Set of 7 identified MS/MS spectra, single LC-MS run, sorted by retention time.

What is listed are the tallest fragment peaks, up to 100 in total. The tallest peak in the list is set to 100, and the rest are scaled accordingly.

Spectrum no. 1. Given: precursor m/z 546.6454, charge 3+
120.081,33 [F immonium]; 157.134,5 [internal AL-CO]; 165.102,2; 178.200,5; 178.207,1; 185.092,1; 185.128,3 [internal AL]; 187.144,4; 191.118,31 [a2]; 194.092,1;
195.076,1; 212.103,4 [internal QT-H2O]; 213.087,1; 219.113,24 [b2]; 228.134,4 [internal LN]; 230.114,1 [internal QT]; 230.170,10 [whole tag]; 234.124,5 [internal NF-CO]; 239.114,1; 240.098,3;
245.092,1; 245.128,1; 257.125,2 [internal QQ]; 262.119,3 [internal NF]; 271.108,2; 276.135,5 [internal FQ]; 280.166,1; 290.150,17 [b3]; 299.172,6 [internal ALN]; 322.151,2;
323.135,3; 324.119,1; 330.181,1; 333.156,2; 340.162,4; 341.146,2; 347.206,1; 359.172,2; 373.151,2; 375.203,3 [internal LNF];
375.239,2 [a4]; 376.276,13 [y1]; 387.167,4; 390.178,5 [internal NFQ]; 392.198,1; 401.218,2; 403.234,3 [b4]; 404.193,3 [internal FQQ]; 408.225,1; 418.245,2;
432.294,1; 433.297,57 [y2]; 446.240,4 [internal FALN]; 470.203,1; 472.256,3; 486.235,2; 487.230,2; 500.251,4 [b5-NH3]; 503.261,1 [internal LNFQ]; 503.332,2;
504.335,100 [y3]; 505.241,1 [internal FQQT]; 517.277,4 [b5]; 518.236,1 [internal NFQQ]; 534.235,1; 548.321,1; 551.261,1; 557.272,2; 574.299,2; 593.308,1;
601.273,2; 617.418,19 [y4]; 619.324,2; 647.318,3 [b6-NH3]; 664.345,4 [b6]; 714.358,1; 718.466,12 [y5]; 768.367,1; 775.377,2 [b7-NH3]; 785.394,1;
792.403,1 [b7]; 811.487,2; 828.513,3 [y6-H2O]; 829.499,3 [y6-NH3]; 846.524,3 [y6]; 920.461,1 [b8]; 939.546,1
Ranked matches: {"AFALNFQQTIAGK(+229.16)": "firm"}
Molecular formula: C73[13C]4H121N18[15N]O20 | Calculated monoisotopic mass: 1636.9140 Da | Species: Mus musculus | Neutral mass: 1636.914 Da

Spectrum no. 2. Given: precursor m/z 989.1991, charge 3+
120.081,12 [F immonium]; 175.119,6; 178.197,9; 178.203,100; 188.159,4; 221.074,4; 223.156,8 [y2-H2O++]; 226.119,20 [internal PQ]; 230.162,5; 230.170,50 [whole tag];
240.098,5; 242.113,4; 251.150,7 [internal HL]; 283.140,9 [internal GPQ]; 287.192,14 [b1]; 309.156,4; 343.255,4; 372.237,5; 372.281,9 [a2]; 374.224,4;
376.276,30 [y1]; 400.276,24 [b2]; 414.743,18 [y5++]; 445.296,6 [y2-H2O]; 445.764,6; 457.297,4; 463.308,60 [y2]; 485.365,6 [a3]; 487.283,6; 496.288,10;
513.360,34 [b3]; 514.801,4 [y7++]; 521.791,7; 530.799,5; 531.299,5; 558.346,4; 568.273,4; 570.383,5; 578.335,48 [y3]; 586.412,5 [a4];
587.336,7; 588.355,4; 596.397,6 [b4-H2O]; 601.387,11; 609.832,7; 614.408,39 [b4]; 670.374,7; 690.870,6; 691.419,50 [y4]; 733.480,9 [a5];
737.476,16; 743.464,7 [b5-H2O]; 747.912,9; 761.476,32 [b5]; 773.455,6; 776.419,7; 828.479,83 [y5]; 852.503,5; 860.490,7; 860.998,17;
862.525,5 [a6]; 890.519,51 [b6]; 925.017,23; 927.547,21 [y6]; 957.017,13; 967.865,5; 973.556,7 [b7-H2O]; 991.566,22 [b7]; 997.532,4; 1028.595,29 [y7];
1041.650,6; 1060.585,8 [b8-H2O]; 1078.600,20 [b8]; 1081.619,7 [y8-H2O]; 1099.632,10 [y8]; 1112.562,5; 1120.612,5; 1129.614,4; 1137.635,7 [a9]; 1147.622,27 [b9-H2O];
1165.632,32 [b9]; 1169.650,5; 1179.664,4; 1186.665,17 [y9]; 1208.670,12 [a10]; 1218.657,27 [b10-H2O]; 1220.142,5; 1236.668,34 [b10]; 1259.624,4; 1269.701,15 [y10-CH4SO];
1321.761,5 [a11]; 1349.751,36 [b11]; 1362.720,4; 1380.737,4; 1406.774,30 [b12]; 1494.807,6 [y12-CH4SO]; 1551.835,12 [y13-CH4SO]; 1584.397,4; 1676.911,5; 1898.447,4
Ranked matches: {"(+229.16)-GLLTFETSSALGPQM(+15.99)SATVHLDSK(+229.16) with an M+1 precursor": "good"}
Molecular formula: C124[13C]8H216N30[15N]2O42S | Calculated monoisotopic mass: 2963.5680 Da | Species: Mus musculus | Neutral mass: 2964.575 Da (M+1 peak)

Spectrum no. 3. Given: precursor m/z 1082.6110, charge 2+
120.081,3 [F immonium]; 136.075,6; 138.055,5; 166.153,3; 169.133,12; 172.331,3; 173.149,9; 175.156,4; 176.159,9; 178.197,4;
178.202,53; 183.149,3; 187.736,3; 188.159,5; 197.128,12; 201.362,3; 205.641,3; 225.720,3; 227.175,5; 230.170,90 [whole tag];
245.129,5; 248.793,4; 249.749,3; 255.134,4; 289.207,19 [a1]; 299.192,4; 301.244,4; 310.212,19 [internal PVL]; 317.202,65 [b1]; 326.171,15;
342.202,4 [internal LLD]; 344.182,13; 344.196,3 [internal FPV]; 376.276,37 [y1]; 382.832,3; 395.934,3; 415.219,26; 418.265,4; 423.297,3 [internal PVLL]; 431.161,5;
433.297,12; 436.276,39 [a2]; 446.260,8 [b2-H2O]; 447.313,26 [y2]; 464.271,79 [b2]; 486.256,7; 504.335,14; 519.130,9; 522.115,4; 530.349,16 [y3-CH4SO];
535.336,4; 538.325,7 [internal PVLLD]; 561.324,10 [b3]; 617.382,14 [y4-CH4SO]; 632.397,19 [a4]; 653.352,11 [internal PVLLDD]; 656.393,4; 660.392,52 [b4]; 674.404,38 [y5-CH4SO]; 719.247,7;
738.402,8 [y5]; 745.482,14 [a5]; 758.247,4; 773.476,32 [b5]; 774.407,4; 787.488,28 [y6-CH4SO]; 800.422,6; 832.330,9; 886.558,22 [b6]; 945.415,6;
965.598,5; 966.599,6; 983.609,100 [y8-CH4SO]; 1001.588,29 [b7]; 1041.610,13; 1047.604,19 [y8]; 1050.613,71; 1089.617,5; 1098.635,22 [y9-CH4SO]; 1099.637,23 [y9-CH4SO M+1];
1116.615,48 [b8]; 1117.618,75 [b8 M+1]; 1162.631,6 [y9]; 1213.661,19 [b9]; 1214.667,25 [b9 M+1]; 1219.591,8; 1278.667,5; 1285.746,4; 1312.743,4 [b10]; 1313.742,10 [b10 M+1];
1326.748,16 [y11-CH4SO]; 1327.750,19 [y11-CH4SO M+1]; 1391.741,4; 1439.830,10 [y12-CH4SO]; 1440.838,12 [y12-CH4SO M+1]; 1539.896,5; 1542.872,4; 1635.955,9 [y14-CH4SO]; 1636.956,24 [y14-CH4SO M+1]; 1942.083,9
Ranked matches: {"(+229.16)-SFPVLLDDPVLGSM(+15.99)AK(+229.16) with an M+1 precursor": "firm"}
Molecular formula: C93[13C]8H165N19[15N]2O28S | Calculated monoisotopic mass: 2162.2063 Da | Species: Mus musculus | Neutral mass: 2163.207 Da (M+1 peak)

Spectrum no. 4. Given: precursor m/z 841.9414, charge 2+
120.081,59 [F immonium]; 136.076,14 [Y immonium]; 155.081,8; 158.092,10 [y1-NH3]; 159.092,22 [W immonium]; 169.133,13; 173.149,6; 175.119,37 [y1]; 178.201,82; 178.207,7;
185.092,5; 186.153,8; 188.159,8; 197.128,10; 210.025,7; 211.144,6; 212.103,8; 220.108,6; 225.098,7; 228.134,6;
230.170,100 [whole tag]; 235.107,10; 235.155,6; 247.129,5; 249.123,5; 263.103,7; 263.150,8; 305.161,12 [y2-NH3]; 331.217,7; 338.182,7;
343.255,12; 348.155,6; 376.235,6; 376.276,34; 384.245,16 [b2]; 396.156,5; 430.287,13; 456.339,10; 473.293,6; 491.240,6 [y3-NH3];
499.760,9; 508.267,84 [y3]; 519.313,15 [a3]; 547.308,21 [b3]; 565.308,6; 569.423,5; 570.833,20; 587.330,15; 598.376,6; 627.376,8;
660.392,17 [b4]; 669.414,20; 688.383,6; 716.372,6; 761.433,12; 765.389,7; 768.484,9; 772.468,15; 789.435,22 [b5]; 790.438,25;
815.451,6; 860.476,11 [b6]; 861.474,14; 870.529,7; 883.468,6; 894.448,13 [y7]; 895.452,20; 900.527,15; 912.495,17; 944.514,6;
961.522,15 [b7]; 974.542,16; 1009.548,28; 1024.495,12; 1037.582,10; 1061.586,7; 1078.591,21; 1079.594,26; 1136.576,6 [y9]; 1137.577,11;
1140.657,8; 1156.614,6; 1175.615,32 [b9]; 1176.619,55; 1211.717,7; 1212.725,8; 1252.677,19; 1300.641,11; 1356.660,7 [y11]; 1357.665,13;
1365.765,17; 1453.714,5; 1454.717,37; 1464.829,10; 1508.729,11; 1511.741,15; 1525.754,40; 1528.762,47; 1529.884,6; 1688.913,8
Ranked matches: {"(+229.16)-PGYLEATVDWFR": "firm"}
Molecular formula: C77[13C]4H116N17[15N]O21 | Calculated monoisotopic mass: 1681.8667 Da | Species: Mus musculus | Neutral mass: 1681.868 Da

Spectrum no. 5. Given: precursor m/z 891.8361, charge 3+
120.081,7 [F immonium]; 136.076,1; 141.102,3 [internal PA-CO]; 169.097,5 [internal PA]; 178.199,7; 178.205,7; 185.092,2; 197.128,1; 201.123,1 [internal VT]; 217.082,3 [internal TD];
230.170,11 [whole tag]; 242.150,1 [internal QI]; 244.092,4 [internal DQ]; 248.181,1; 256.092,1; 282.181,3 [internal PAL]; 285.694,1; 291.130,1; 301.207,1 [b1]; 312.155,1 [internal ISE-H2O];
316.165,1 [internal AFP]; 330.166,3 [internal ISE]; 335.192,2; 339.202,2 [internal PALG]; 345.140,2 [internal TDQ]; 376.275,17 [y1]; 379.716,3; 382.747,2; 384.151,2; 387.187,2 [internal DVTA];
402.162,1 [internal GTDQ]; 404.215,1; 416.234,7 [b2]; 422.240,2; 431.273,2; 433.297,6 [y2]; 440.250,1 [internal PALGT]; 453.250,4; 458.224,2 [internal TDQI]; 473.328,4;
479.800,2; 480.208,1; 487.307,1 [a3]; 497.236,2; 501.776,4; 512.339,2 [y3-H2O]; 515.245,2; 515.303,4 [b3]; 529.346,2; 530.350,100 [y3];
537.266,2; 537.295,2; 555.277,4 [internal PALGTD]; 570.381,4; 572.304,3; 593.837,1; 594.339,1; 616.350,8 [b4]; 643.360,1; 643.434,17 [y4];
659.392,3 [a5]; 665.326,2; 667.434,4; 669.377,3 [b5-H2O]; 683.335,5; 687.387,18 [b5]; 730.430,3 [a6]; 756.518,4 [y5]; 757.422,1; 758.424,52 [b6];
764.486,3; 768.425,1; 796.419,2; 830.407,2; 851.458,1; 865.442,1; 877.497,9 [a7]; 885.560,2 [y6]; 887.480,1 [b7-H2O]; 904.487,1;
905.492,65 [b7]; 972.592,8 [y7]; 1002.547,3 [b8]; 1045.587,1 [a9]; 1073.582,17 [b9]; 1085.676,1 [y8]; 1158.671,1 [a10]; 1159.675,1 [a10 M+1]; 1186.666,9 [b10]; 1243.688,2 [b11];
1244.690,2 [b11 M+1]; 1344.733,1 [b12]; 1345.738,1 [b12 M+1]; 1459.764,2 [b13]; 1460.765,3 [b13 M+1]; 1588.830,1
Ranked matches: {"(+229.16)-ADVTAAFPALGTDQISELIPGK(+229.16) with an M+1 precursor": "firm"}
Molecular formula: C115[13C]8H200N26[15N]2O37 | Calculated monoisotopic mass: 2671.4838 Da | Species: Mus musculus | Neutral mass: 2672.486 Da (M+1 peak)

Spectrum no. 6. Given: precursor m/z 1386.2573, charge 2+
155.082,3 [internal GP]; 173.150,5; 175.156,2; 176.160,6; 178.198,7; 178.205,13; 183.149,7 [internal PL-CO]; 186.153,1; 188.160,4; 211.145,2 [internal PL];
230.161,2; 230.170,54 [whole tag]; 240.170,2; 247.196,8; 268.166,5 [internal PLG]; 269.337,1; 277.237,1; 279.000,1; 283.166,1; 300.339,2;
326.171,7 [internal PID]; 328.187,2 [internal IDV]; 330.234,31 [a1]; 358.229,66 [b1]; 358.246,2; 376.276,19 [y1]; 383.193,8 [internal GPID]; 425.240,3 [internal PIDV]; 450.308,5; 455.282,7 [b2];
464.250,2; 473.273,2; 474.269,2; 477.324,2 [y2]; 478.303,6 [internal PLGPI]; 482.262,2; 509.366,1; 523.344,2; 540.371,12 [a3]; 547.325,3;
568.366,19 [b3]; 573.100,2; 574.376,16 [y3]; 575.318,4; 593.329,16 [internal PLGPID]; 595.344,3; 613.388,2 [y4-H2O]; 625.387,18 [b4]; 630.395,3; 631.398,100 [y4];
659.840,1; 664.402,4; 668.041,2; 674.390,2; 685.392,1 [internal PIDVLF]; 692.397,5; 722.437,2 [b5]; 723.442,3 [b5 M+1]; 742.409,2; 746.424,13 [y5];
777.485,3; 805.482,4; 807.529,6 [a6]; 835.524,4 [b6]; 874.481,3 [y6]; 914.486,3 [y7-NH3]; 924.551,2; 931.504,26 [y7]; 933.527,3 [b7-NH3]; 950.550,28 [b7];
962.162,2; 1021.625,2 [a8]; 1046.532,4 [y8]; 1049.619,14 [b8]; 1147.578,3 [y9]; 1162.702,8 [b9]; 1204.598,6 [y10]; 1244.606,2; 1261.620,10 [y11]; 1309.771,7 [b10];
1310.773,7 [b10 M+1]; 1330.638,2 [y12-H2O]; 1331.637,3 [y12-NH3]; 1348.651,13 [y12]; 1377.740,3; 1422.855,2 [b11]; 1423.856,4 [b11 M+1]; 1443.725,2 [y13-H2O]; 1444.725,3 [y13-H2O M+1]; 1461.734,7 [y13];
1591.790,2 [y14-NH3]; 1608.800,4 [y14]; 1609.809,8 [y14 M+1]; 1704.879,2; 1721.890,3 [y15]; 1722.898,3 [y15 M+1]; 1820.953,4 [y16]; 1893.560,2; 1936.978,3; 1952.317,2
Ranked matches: {"(+229.16)-QPLGPIDVLFLSGGTDGQDGPTK(+229.16) with an M+1 precursor": "firm"}
Molecular formula: C118[13C]8H202N28[15N]2O39 | Calculated monoisotopic mass: 2769.4955 Da | Species: Mus musculus | Neutral mass: 2770.500 Da (M+1 peak)

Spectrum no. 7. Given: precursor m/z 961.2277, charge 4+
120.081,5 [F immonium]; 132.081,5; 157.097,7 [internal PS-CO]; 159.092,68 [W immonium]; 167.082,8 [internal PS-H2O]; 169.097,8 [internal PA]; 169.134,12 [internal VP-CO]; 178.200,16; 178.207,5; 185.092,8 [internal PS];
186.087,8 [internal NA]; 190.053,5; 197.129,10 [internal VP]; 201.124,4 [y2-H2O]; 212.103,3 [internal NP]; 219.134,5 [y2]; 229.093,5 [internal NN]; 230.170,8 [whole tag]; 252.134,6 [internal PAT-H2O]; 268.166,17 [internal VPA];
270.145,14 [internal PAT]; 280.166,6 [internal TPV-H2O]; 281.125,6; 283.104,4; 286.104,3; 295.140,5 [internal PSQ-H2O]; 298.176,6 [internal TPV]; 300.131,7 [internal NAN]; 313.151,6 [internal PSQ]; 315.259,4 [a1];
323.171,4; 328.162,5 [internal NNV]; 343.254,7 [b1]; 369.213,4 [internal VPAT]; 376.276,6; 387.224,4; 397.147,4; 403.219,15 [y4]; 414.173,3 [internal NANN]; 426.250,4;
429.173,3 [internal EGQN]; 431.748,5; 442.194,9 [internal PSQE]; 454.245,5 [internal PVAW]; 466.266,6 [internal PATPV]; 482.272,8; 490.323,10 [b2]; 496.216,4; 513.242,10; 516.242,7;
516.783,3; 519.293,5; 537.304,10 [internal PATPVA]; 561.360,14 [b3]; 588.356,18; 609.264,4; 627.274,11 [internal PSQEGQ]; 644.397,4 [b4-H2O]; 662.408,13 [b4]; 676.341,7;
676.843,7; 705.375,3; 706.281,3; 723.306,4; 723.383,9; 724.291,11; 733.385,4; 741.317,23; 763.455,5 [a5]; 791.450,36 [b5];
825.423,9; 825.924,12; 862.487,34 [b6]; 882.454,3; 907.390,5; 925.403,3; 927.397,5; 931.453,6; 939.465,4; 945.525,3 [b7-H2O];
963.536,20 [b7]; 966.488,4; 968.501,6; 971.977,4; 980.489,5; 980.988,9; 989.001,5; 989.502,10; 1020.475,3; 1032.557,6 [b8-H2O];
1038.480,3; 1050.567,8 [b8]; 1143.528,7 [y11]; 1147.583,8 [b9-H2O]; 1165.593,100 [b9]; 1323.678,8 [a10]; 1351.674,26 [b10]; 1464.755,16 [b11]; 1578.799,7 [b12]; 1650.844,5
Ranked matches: {"(+229.16)-LFATEATSDWLNANNVPATPVAWPSQEGQNPSLS": "good"}
Molecular formula: C168[13C]4H258N43[15N]O56 | Calculated monoisotopic mass: 3840.8798 Da | Species: Mus musculus | Neutral mass: 3840.882 Da

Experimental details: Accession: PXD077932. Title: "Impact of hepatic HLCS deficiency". Source species: Mus musculus. Sample conditions: run type: fraction series; material: liver; genotype: Hlcs floxed; time: 24 h fasted; tmt mix: eGFP-injected control and iCre-injected Hlcs liver knockout; fraction: 9. Proteolysis: trypsin. Setup: Orbitrap Fusion Lumos, HCD.